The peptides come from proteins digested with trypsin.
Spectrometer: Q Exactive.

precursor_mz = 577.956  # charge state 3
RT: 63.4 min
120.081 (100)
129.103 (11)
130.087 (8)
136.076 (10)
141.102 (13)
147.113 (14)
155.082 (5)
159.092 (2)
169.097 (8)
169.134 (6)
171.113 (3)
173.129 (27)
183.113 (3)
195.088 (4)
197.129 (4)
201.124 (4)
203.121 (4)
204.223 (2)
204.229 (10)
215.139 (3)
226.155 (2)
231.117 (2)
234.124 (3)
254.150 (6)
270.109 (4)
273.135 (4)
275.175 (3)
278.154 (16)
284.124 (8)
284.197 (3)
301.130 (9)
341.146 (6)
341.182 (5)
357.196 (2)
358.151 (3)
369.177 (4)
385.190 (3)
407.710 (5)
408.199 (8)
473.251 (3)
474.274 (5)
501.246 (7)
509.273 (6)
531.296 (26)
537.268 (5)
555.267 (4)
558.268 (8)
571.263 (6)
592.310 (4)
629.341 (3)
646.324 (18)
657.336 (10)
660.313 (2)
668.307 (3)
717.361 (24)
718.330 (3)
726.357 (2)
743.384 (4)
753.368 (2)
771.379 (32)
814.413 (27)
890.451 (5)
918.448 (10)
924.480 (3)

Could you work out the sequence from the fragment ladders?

Neutral mass 1730.846 Da (precursor m/z 577.956, 3+).

y series read C-terminus first; origin at water plus a proton (19.018):
y1 147.113: +128.095 = K
y2 278.154: +131.041 = M
y4 474.274: +196.120 = possibly P + V (order not shown)
y5 531.296: +57.022 = G
y6 646.324: +115.028 = D
y7 717.361: +71.037 = A
y8 814.413: +97.052 = P
Final y -> MH+: 917.44 = an unresolved gap

The b series goes from the N-terminus, and its starting value is a proton (1.007):
b2 201.124: +200.117 = possibly L/I + S, or T + V (order not shown)
b4 501.246: +300.122 = possibly H + Y, or N + W (order not shown)
b5 558.268: +57.022 = G
b6 657.336: +99.068 = V
b7 771.379: +114.043 = N
b8 918.448: +147.069 = F

From these steps alone: <gap 200.117><gap 300.122>GVNFPADG<gap 196.120>MK.

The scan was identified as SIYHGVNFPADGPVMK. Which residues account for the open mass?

200.117 = SI (calculated 200.116)
300.122 = YH (calculated 300.122)
196.120 = PV (calculated 196.121)
The whole peptide comes to 1730.845 Da, against 1730.846 measured.

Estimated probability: 0.99
Assignments: 147.113 = y1, 278.154 = y2, 474.274 = y4, 531.296 = y5, 646.324 = y6, 717.361 = y7, 814.413 = y8, 407.710 = y8^2, 201.124 = b2, 501.246 = b4, 558.268 = b5, 657.336 = b6, 771.379 = b7, 918.448 = b8, 129.103 = y1-18, 130.087 = y1-17, 183.113 = b2-18, 753.368 = b7-18, 173.129 = a2, 473.251 = a4, 629.341 = a6, 743.384 = a7, 890.451 = a8, 141.102 = int(PA-28), 155.082 = int(GP), 169.097 = int(PA), 169.134 = int(PV-28), 195.088 = int(HG), 197.129 = int(PV), 203.121 = int(VM-28), 231.117 = int(VM), 254.150 = int(GPV), 270.109 = int(DGP), 273.135 = int(YH-28), 284.124 = int(PAD), 301.130 = int(YH), 341.146 = int(PADG), 358.151 = int(YHG), 369.177 = int(DGPV), 385.190 = int(GPVM), 408.199 = int(HGVN), 537.268 = int(PADGPV), 120.081 = immonium F, 136.076 = immonium Y